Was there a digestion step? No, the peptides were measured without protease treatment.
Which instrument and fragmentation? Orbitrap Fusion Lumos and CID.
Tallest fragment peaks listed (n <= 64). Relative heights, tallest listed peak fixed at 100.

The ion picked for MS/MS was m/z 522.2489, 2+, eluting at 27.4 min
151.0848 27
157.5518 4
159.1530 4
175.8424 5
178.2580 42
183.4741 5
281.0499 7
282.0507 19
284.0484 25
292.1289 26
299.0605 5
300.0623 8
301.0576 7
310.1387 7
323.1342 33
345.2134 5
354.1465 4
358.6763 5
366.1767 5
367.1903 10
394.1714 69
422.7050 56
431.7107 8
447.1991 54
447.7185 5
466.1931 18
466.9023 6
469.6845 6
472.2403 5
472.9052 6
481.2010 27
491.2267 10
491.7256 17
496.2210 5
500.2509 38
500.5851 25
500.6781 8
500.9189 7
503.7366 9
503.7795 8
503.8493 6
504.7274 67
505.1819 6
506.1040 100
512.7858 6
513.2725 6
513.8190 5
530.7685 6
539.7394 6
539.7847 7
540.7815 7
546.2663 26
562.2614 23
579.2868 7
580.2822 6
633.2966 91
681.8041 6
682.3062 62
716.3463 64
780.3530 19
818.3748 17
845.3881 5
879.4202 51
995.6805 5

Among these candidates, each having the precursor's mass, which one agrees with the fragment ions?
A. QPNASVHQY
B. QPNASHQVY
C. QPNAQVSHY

Answer: A

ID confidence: confident
What each peak is: 292.1289 [y2-H2O]; 310.1387 [y2]; 323.1342 [b3-NH3]; 358.6763 [b7-H2O 2+]; 394.1714 [b4-NH3]; 422.7050 [b8-H2O 2+]; 431.7107 [b8 2+]; 447.1991 [y3]; 481.2010 [b5-NH3]; 546.2663 [y4]; 579.2868 [b6-H2O]; 633.2966 [y5]; 716.3463 [b7-H2O]; 818.3748 [y7]; 845.3881 [b8-NH3]